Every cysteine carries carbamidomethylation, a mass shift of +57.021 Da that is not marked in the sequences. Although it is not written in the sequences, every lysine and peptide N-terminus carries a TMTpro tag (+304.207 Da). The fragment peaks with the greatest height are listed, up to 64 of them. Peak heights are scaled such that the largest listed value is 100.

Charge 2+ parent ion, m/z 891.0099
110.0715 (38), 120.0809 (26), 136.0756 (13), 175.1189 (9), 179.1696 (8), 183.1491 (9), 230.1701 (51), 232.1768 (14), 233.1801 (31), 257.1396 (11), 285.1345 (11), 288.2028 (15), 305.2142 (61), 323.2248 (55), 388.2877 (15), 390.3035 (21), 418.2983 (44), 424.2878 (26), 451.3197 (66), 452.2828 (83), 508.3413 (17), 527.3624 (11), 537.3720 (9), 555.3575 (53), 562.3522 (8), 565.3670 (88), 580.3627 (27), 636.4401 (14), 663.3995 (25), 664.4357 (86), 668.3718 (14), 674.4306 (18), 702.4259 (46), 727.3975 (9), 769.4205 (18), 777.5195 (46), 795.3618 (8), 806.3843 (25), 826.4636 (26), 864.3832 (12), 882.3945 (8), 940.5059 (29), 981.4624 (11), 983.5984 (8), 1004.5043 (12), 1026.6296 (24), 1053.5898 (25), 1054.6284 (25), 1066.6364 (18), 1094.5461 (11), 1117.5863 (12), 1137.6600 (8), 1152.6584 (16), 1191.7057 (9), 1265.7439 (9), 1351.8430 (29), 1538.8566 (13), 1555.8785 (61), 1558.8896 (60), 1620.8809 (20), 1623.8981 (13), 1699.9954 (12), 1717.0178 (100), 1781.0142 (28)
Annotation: 451.3197 -> y1+ | 580.3627 -> y2+ | 727.3975 -> y3+ | 1004.5043 -> y5+ | 1117.5863 -> y6+ | 452.2828 -> b1+ | 565.3670 -> b2+ | 664.4357 -> b3+ | 777.5195 -> b4+ | 1054.6284 -> b6+ | 562.3522 -> y2-H2O+ | 663.3995 -> y3-CH4SO+ | 826.4636 -> y4-CH4SO+ | 940.5059 -> y5-CH4SO+ | 1053.5898 -> y6-CH4SO+ | 1152.6584 -> y7-CH4SO+ | 1265.7439 -> y8-CH4SO+ | 1137.6600 -> b7-CH4SO+ | 424.2878 -> a1+ | 537.3720 -> a2+ | 636.4401 -> a3+ | 1026.6296 -> a6+ | 1781.0142 -> precursor+ | 120.0809 -> imm. F | 136.0756 -> imm. Y | 305.2142 -> whole tag
Suggested sequence: FLVLNYM(+15.99)EK - 99%
Mods: oxidation on M7
Formula: C71[13C]14H135N13[15N]4O21S
Calculated monoisotopic mass: 1780.0090 Da
Share of listed intensity explained: 46%
From protein: Prostaglandin reductase 2 (PTGR2, A0A9F5MRA1)
Species: Python bivittatus
Precursor neutral mass: 1780.005 Da
Stretches of unproven order: N5-Y6

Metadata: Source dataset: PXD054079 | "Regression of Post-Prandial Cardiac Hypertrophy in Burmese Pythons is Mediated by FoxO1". The analysed material came from Python bivittatus. Sample details: material: heart ventricle tissue; mixed: pooled feeding timepoints (TMT multiplex). Protease used: trypsin. Spectra were acquired on Q Exactive HF-X. Fragment peaks have been charge-reduced to 1+ wherever their charge could be determined.